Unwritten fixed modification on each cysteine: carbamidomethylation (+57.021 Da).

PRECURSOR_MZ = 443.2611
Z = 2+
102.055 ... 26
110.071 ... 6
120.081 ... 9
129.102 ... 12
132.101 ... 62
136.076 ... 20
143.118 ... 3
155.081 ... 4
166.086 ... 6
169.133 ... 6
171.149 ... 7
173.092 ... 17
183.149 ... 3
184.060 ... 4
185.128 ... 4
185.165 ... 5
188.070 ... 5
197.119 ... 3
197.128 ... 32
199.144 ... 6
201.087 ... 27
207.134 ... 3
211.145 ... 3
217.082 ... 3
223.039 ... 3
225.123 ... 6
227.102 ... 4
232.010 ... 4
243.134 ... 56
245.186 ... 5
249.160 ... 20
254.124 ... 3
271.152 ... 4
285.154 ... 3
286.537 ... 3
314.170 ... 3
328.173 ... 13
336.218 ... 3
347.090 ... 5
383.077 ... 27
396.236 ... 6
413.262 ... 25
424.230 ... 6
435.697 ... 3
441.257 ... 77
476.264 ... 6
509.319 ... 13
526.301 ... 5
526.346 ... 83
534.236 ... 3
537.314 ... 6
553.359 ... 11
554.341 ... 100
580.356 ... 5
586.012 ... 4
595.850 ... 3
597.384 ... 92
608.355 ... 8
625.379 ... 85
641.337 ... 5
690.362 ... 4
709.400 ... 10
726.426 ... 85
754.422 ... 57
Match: RNGLIAEL
Match probability: 0.99
Elemental formula: C38H68N12O12; Share of listed intensity explained: 74%; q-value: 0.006; Protein: Vitellogenin-1 (vit-1, P55155); Protein positions: 116-123; Organism: Caenorhabditis elegans; Precursor neutral mass: 884.508 Da
What each peak is:
* 102.055 = immonium E
* 132.101 = y1
* 173.092 = int AE-CO
* 185.128 = int IA
* 201.087 = int AE
* 243.134 = y2-H2O
* 254.124 = b2-NH3
* 271.152 = b2
* 285.154 = int NGL
* 314.170 = y3-H2O
* 328.173 = b3
* 413.262 = a4
* 424.230 = b4-NH3
* 441.257 = b4
* 526.346 = a5
* 537.314 = b5-NH3
* 554.341 = b5
* 597.384 = a6
* 608.355 = b6-NH3
* 625.379 = b6
* 726.426 = a7
* 754.422 = b7

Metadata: Sampled organism(s): Caenorhabditis elegans. Sample conditions: strain: syp-4::ha(ie29); gfp::cosa-1(meIs8); genotype: HA-tagged SYP-4, GFP-tagged COSA-1; material: meiotic nuclei from germline; time: young adult (48 hours after L1); medium: peptone-enriched nematode growth medium with E. coli OP50; treatment: bait: anti-HA antibody (SYP-4::HA); extract: anti-HA immunoprecipitation, in-gel digestion. The digesting enzyme was chymotrypsin.